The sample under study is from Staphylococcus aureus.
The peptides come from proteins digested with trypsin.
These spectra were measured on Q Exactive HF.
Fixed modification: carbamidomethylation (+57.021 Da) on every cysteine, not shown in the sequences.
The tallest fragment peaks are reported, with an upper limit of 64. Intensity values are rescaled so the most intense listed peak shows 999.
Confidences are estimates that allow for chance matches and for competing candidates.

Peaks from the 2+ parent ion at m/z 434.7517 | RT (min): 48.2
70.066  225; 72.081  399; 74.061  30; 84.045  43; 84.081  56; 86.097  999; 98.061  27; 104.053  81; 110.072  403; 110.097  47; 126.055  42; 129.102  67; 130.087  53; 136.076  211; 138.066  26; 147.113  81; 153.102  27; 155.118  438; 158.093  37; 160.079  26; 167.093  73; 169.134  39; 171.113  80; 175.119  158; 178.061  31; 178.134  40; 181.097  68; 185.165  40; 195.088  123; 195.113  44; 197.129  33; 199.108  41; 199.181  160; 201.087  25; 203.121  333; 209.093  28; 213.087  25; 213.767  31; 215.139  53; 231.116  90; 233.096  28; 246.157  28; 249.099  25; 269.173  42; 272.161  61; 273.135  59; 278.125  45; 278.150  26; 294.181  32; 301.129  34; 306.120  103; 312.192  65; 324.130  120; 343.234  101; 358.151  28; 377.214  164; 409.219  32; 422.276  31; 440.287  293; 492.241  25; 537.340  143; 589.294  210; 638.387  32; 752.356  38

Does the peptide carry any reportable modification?
The answer is no.

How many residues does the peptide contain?
Its length is 8 residues.

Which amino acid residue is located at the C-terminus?
Lysine, K.

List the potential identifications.
* VMTPPPVK (prob. 99%)

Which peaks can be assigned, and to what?
147.113 = y1 | 343.234 = y3 | 440.287 = y4 | 537.340 = y5 | 269.173 = y5^2+ | 638.387 = y6 | 231.116 = b2 | 129.102 = y1-18 | 130.087 = y1-17 | 422.276 = y4-18 | 203.121 = a2 | 294.181 = internal PPV | 70.066 = P immonium | 72.081 = V immonium | 74.061 = T immonium | 84.081 = K-17 immonium | 104.053 = M immonium
Another precursor seems to contribute: LLEGHYPDTTR [z=3] - 175.119 = y1 | 377.214 = y3 | 492.241 = y4 | 589.294 = y5 | 752.356 = y6